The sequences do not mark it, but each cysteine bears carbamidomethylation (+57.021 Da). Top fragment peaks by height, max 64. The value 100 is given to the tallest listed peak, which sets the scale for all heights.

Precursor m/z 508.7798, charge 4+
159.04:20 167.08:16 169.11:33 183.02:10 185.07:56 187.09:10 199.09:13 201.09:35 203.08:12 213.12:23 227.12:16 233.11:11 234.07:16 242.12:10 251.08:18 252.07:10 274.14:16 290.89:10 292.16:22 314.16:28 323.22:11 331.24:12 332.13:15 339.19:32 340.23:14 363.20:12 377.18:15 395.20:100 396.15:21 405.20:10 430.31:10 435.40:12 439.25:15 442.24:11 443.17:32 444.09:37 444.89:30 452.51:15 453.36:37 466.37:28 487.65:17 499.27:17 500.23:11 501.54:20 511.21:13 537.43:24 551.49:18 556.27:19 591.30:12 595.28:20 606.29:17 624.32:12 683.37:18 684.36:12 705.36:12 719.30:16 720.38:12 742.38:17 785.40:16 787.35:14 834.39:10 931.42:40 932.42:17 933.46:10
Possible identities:
- R[+10.0083]LDPNK[+8.0142]YPVPENWLHK[+8.0142] - 99%
Modified residues: a heavy SILAC label on R1, a heavy SILAC label on K6 and a heavy SILAC label on K16
Molecular formula: C75[13C]18H140N18[15N]8O24
Cleavages seen: 10 of 15
Observed mass: 2031.090 Da
Stretches of unproven order: R1-D3, P4-N5, P8-V9, H15-K16
Annotation:
b3 395.20
y7 931.42
b7++ 453.36
y2 292.16
b3 isotope 396.15
imm. W 159.04
b9++ 551.49
y7 isotope 932.42
b5 606.29
b6 742.38
y2-H2O 274.14
b3-H2O 377.18
y5 705.36
y4 591.30
y3 405.20
y6 834.39

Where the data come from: The biological material was derived from Homo sapiens. Measured on Orbitrap Fusion. Fragment tolerance: 0.5 m/z.